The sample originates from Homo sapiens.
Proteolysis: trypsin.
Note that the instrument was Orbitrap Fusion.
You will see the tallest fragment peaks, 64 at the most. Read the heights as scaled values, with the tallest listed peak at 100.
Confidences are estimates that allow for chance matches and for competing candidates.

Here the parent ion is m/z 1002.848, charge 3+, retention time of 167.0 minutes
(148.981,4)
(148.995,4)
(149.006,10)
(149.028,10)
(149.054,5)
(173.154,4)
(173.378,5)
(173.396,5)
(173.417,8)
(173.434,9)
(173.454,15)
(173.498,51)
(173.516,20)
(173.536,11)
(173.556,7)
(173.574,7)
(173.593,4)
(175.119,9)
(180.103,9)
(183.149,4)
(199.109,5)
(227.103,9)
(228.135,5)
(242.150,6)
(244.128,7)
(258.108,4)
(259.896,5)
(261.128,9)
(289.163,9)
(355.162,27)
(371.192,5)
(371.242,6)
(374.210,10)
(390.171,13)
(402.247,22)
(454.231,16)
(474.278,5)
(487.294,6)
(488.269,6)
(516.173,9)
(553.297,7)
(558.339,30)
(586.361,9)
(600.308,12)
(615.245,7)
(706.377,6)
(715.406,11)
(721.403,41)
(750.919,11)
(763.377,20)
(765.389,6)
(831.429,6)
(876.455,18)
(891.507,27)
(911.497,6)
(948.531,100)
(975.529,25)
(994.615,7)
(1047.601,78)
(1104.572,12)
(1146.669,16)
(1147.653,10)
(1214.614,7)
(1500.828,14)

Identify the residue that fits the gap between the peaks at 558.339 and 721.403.
The difference is 163.064, which corresponds to tyrosine (Y), residue mass 163.063.

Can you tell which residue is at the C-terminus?
Arginine (R)

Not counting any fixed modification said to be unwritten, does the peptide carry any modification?
Yes; oxidation on M2 and carboxymethylation on C12.

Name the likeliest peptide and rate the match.
LM(ox)EPIYLVEIQC(cm)PEQVVGGIYGVLNR
Certainty: confident
Also possible: none

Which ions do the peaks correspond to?
175.119 y1+
199.109 EP-CO internal
227.103 EP internal
228.135 QV internal
242.150 IQ internal
258.108 EQ internal
261.128 b2+
289.163 y2+
355.162 PEQ internal
371.192 EIQ internal
374.210 PIY internal
390.171 b3+
402.247 y3+
454.231 PEQV internal
487.294 PIYL internal
553.297 PEQVV internal
558.339 y5+
586.361 PIYLV internal
600.308 b5+
715.406 PIYLVE internal
721.403 y6+
750.919 y14++
763.377 b6+
831.429 y15++
876.455 b7+
891.507 y8+
948.531 y9+
975.529 b8+
1047.601 y10+
1104.572 b9+
1146.669 y11+
1500.828 y14+

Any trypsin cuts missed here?
Missed sites: 0.